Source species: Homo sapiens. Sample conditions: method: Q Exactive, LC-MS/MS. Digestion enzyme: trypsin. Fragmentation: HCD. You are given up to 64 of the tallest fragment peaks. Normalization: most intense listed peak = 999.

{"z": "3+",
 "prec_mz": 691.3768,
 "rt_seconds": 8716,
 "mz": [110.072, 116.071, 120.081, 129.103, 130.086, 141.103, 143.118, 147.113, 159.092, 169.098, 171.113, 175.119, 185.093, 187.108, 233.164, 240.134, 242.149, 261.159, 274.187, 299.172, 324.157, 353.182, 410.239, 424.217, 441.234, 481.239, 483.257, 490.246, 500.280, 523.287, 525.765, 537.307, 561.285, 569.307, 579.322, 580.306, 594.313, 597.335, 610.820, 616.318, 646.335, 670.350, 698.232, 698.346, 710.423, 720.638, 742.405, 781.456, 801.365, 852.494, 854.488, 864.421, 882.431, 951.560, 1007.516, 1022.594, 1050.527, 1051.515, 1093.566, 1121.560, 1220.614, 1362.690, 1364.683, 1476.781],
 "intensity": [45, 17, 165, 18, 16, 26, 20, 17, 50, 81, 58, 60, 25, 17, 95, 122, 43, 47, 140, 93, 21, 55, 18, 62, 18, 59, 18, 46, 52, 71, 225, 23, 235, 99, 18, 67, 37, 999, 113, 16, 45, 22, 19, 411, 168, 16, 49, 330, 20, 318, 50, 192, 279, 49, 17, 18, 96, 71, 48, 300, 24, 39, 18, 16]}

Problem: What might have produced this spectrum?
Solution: [Acetyl]-AERGLEPSPAAVAALPPEVR
Conf.: 99%

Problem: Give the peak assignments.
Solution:
141.103: internal PA-CO
143.118: internal GL-CO
169.098: internal PA
171.113: internal GL
175.119: y1
185.093: internal PS
240.134: internal PAA
242.149: internal AAV
274.187: y2
299.172: y5 2+
324.157: internal PPE
353.182: internal PSPA
410.239: internal PAAVA
424.217: internal PSPAA
481.239: b9-H2O 2+
483.257: y4-NH3
490.246: b9 2+
500.280: y4
523.287: internal PSPAAV
525.765: b10 2+
561.285: b11 2+
569.307: b5
579.322: y5-H2O
580.306: y5-NH3
597.335: y5
610.820: b12 2+
646.335: b13 2+
670.350: a6
698.346: b6
710.423: y6
781.456: y7
852.494: y8
864.421: b8-H2O
882.431: b8
951.560: y9
1022.594: y10
1050.527: b10
1093.566: a11
1121.560: b11
1220.614: b12
1362.690: b14

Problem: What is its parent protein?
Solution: Disco-interacting protein 2 homolog B (DIP2B, Q9P265), residues 2 to 21.